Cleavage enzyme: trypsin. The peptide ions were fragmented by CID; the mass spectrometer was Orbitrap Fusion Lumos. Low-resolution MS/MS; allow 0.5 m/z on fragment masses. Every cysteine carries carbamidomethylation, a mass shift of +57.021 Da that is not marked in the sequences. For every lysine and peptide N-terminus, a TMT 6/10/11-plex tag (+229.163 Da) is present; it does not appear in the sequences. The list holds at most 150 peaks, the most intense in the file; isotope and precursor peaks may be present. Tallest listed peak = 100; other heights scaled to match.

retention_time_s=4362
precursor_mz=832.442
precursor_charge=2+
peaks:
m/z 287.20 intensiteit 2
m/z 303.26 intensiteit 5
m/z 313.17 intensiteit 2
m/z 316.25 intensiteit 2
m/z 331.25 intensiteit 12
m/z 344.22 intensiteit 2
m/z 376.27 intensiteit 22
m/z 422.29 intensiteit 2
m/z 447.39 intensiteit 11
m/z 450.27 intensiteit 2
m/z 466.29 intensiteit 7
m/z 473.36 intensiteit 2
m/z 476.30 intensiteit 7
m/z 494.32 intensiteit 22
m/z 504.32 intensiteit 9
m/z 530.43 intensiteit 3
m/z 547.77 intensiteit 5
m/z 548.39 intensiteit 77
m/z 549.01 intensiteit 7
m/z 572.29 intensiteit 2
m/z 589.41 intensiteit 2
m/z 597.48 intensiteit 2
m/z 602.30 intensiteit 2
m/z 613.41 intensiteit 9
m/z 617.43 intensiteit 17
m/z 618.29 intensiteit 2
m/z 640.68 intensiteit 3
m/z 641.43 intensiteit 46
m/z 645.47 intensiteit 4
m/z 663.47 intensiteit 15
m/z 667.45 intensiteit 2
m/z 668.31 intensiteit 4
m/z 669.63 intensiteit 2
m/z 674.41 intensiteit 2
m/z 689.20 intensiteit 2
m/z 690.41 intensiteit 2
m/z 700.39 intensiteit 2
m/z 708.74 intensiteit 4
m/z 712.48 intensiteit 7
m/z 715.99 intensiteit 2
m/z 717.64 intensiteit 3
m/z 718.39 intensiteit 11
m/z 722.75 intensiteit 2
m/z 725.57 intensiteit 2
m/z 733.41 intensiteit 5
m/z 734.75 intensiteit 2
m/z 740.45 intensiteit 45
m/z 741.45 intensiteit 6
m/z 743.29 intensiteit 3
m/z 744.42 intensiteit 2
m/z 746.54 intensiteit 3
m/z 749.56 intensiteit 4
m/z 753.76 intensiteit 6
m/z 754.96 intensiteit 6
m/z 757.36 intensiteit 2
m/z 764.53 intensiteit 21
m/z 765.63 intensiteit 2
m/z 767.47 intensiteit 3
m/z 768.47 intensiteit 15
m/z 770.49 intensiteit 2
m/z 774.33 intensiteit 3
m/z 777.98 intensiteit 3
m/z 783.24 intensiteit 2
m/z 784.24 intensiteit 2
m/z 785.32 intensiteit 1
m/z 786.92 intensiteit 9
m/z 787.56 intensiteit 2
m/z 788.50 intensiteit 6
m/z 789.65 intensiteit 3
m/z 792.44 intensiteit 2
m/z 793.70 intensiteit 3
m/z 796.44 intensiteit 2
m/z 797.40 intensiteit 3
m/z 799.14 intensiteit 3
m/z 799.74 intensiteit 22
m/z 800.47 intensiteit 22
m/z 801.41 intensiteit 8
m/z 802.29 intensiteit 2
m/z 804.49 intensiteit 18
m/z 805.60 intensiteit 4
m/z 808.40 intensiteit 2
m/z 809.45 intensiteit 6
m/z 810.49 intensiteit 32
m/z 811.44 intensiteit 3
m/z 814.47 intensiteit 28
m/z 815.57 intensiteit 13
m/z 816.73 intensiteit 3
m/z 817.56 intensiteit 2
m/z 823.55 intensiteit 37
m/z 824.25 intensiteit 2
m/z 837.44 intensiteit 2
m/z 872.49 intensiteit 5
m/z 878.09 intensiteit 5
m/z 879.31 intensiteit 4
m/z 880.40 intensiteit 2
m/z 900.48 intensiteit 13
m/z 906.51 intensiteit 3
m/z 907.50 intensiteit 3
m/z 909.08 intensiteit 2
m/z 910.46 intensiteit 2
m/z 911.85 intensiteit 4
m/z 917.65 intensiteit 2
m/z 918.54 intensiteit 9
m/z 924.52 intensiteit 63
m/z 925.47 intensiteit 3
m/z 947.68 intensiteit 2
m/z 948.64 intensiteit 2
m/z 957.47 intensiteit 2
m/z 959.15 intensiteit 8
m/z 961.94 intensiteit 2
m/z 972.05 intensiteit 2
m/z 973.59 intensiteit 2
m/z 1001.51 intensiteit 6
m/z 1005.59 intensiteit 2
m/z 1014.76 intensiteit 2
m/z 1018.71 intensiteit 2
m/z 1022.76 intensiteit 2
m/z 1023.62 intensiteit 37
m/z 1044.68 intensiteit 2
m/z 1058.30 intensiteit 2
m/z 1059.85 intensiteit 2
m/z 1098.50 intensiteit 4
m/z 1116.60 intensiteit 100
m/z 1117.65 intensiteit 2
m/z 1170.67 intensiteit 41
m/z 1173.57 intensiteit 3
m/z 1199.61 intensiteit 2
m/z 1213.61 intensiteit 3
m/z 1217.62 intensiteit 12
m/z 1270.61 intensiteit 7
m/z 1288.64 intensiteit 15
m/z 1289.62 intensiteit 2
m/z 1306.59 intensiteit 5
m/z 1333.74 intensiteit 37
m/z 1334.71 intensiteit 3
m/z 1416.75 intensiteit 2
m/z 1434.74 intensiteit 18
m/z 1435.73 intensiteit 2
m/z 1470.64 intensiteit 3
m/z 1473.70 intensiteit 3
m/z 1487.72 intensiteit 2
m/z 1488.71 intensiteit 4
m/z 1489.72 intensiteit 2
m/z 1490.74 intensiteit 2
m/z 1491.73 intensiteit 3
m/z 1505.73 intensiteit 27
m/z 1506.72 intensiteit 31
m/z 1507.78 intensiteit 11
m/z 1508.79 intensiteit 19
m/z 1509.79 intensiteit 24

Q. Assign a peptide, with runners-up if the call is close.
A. TYFVCTDTAK, 99%

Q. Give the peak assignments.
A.
- 1116.60: b7
- 548.39: y3
- 924.52: y6
- 641.43: b3
- 740.45: b4
- 1170.67: y8
- 1023.62: y7
- 823.55: precursor-H2O++
- 1333.74: y9
- 376.27: y1
- 494.32: b2
- 764.53: y5
- 663.47: y4
- 1288.64: b9
- 900.48: b5
- 331.25: b1
- 1217.62: b8
- 447.39: y2
- 613.41: a3
- 476.30: b2-H2O
- 1270.61: b9-H2O
- 466.29: a2
- 712.48: a4
- 1001.51: b6
- 741.45: b4 isotope
- 872.49: a5
- 303.26: a1
- 1098.50: b7-H2O
- 645.47: y4-H2O
- 906.51: y6-H2O
- 746.54: y5-H2O
- 925.47: y6 isotope
- 530.43: y3-H2O
- 1334.71: y9 isotope
- 1289.62: b9 isotope
- 973.59: a6
- 1117.65: b7 isotope
- 765.63: y5 isotope
- 1199.61: b8-H2O

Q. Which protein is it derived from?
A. Adenylate cyclase type 7 (ADCY7, P51828), residues 1064 to 1073.

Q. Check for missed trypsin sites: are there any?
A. No, none.

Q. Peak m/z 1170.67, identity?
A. You are looking at y8 at m/z 1170.67, which corresponds to the last 8 residues (FVCTDTAK), charge 1+.